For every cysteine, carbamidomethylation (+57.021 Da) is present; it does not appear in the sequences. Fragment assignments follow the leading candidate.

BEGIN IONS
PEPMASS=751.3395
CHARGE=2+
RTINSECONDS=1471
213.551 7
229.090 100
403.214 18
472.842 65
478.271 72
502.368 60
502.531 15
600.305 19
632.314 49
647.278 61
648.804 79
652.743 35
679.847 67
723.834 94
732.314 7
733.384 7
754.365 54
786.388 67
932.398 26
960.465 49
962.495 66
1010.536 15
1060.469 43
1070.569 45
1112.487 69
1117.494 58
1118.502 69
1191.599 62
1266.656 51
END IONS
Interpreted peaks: {"229.09": "b4", "1118.50": "y11 M+1", "647.28": "y5", "1117.49": "y11", "1060.47": "y10", "932.40": "y8", "403.21": "y3"}
ID: GGGGGVGGAGDLEDMPR 90%
Mods: none
Chemical formula: C59H96N20O24S
Monoisotopic mass: 1500.6627 Da
Bonds covered: 6 of 16
Source protein: Mitochondrial complex I intermediate-associated CIA30 protein (NUOAF1, A8IA65)
Order not fixed by the main ion series: G5-V6, G8-A9, G10-L12, E13-D14, M15-R17

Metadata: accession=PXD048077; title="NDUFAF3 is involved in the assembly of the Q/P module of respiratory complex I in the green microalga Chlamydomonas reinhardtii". Sample source (organism): Chlamydomonas reinhardtii. Conditions of this sample: material: purified mitochondria; extract: immunoprecipitation eluate. Enzymatic digestion was performed using trypsin. Instrument: Q Exactive.